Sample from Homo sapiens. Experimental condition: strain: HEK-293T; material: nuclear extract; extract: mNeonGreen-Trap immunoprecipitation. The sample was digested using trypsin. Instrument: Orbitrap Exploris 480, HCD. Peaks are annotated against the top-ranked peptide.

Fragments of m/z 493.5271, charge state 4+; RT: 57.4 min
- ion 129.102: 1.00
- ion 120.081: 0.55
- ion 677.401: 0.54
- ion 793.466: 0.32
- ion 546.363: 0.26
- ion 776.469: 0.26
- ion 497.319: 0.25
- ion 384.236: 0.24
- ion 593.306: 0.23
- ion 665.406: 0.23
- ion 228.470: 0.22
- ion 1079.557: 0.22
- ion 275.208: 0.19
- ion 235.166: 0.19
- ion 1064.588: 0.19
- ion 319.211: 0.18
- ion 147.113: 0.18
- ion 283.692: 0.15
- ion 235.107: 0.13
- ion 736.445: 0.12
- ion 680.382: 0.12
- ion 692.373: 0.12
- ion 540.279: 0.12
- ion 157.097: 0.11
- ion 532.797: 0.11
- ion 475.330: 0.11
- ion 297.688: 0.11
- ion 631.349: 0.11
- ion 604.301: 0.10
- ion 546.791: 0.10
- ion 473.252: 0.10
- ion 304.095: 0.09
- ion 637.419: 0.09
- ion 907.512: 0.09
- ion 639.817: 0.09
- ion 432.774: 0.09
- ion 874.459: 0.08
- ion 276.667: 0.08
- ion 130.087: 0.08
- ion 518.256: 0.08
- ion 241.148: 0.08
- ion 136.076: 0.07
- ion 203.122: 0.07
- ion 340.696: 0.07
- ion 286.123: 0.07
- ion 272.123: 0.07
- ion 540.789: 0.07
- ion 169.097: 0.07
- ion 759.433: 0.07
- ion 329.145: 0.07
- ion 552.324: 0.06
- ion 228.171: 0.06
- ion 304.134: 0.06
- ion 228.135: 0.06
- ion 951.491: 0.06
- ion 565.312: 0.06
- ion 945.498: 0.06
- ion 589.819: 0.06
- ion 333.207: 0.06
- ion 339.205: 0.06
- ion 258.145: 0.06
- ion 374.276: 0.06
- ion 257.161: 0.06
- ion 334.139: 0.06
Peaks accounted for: y1 +K (147.11); y2 +K (275.21); y3 +V (374.28); y4 +T (475.33); y5 +A (546.36); y6 +M (677.40); y6++ (339.21); y7 +V (776.47); y8 +M (907.51); y10 +GD (1079.56); y10++ (540.28); y11++ +V (589.82); b2 +LN (228.14); b3 +R (384.24); b4 +L (497.32); b5++ +P (297.69); b6 +A (665.41); b6++ (333.21); b7 +A (736.45); b8 +G (793.47); b11 +VGD (1064.59); b11++ (532.80); y1-H2O (129.10); y1-NH3 (130.09); y7-NH3 (759.43); int(GV) (157.10); int(PA) (169.10); int(VK) (228.17); int(VGD) (272.12); int(MAT-H2O) (286.12); int(GDM) (304.10); int(MAT) (304.13); int(GVGD) (329.15)
Best match: LNRLPAAGVGDMVMATVKK 0.99
Modified residues: none; Chemical formula: C85H151N25O24S2; Theoretical neutral mass: 1970.0805 Da; Precursor mass error: -0.6 ppm; Protein match: Large ribosomal subunit protein uL14 (RPL23, P62829); Position in protein: 49-67; Residues the ladder does not order: L1-N2, G10-D11
Apparently also in the isolation window: KYGPFVADFADKLNEQK (4+, m/z 493.26): y4 (518.26); b5 (593.31); b6 (692.37); y7 (874.46); y8 (945.50)